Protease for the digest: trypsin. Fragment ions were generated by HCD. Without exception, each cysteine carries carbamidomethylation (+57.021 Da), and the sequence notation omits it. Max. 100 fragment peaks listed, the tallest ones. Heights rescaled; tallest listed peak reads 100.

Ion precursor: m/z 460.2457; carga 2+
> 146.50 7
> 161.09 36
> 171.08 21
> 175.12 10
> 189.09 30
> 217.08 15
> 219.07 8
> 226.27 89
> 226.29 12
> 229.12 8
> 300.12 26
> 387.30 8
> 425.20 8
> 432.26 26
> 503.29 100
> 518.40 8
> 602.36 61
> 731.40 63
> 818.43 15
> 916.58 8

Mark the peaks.
175.12: y1+
432.26: y4+
503.29: y5+
602.36: y6+
731.40: y7+
818.43: y8+
189.09: b2+
171.08: b2-H2O+
300.12: b3-H2O+
161.09: a2+
217.08: int. SE

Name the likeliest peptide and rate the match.
TSEVASGLR - 99%

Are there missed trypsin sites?
There are none.

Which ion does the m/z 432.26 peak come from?
What appears at m/z 432.26 is y4+, namely the last 4 residues (SGLR), charge 1+.

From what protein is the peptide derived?
Uncharacterized protein (CHLRE_10g463370v5, A0A2K3DC16, Chlamydomonas reinhardtii), residues 200 to 208.

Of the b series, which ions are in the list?
b2.